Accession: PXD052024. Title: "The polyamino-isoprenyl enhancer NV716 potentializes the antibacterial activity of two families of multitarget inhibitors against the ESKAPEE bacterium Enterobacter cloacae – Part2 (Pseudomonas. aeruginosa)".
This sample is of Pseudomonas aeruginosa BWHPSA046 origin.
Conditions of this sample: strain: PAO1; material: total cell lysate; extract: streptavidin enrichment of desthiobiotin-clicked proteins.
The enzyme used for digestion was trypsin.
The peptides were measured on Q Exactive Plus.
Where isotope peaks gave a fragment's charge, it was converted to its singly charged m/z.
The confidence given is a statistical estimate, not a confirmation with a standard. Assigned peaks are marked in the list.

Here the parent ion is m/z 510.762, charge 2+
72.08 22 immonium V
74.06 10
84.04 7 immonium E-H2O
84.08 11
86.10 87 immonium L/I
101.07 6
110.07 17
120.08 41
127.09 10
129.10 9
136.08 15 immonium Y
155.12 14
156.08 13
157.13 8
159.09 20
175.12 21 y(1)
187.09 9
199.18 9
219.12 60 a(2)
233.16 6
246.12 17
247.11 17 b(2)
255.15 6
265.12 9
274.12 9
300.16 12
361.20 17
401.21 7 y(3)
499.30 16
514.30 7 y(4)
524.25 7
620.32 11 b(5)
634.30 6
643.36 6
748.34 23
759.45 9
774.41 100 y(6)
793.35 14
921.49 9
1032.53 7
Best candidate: M[+15.9949]VPYLPER [confident]
PTMs: oxidation on M1; Formula: C46H73N11O13S; Bonds covered: 4 of 7; Protein: Beta-ketodecanoyl-[acyl-carrier-protein] synthase (PA3286, Q9HYV7); Position in protein: 58-65; Order not fixed by the main ion series: M1-V2, P3-Y4, P6-E7